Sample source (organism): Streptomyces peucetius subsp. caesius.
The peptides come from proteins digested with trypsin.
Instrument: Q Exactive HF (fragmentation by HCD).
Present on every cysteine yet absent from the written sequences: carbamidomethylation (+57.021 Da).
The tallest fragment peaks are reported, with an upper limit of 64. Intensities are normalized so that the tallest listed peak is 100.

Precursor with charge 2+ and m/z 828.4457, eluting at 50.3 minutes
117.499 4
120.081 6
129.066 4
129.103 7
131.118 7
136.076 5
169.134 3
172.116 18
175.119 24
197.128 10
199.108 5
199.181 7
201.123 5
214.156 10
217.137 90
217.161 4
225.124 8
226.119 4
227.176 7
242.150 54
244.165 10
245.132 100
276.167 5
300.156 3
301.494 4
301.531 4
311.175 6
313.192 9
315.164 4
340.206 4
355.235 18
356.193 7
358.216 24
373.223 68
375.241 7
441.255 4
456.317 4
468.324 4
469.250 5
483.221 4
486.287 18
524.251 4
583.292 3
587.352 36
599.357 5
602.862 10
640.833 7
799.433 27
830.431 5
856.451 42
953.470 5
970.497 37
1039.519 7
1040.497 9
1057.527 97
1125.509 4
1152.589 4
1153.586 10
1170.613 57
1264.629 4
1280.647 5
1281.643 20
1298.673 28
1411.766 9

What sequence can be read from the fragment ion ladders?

Precursor record: m/z 828.4457 | charge 2+ | neutral mass 1654.877 Da.

y ladder as read from the C-terminus, with water plus a proton (19.018) as the base:
y1 175.119: +156.101 = R
y2 276.167: +101.048 = T
y3 373.223: +97.056 = P
y5 587.352: +214.129 = tentatively L/I + T, order unknown
y7 799.433: +212.081 = tentatively D + P, order unknown
y8 856.451: +57.018 = G
y9 970.497: +114.046 = N
y10 1057.527: +87.030 = S
y11 1170.613: +113.086 = L/I
y12 1298.673: +128.060 = Q
y13 1411.766: +113.093 = L/I
Last y ion to whole peptide (MH+): 244.12 = tentatively F + P, or L/I + M, order unknown

b series, read from the N-terminus, beginning at a proton (1.007):
b2 245.132: +244.125 = tentatively F + P, or L/I + M, order unknown
b3 358.216: +113.084 = L/I
b5 599.357: +241.141 = tentatively L/I + Q, order unknown

Partial sequence: <gap 244.125>LQLSNG<gap 212.081><gap 214.129>PTR. Mass does not tell L from I, so L stands for either.

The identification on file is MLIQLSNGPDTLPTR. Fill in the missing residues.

244.125 Da is ML, whose residues add up to 244.125.
212.081 Da is PD, whose residues add up to 212.080.
214.129 Da is TL, whose residues add up to 214.132.
Calculated mass 1654.871 Da; observed 1654.877 Da.

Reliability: confident
Fragment ions: y1 = 175.119, y2 = 276.167, y3 = 373.223, y5 = 587.352, y7 = 799.433, y8 = 856.451, y9 = 970.497, y10 = 1057.527, y11 = 1170.613, y12 = 1298.673, y13 = 1411.766, b2 = 245.132, b3 = 358.216, b5 = 599.357, y3-NH3 = 356.193, y9-NH3 = 953.470, y10-H2O = 1039.519, y10-NH3 = 1040.497, y11-NH3 = 1153.586, y12-NH3 = 1281.643, y12-H2O++ = 640.833, b3-H2O = 340.206, b4-NH3 = 469.250, a2 = 217.137, PT internal = 199.108, LI-CO internal = 199.181, LS internal = 201.123, IQ-CO internal = 214.156, LI internal = 227.176, IQ internal = 242.150, LSN internal = 315.164, LIQ internal = 355.235